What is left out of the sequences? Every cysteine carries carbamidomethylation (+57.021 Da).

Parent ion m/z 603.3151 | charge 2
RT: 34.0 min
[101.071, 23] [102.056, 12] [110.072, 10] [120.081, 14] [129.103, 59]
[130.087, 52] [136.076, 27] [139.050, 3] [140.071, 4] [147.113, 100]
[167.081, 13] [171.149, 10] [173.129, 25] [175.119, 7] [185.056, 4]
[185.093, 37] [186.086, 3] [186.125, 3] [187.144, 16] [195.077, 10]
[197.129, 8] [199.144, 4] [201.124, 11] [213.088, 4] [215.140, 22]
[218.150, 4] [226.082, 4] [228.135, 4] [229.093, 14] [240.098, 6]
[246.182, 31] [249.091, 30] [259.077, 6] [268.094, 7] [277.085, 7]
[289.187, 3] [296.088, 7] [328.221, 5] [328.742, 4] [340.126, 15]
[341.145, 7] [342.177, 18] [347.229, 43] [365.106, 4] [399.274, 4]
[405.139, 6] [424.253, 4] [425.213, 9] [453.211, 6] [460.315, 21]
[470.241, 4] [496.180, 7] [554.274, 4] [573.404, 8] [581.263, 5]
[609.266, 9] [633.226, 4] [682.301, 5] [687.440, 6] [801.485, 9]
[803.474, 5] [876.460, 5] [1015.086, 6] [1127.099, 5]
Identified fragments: 147.113 y1; 246.182 y2; 347.229 y3; 460.315 y4; 573.404 y5; 687.440 y6; 801.485 y7; 277.085 b2; 633.226 b5; 129.103 y1-18; 130.087 y1-17; 213.088 b2-64; 259.077 b2-18; 341.145 b3-64; 249.091 a2; 328.221 internal-LLT; 342.177 internal-NNL; 101.071 imm. Q; 102.056 imm. E
Peptide candidates:
1. M[+15.9949]EQNNLLTVK 99%
PTMs: oxidation on M1
Mass error: +2.9 ppm
Explained intensity: 53%
Cleavages seen: 8 of 9
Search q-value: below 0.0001
Precursor neutral mass: 1204.616 Da

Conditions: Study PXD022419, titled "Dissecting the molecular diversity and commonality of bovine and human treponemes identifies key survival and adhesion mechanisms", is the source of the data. Experimental condition: material: cell pellet. Digestion enzyme: trypsin. Measured on Q Exactive.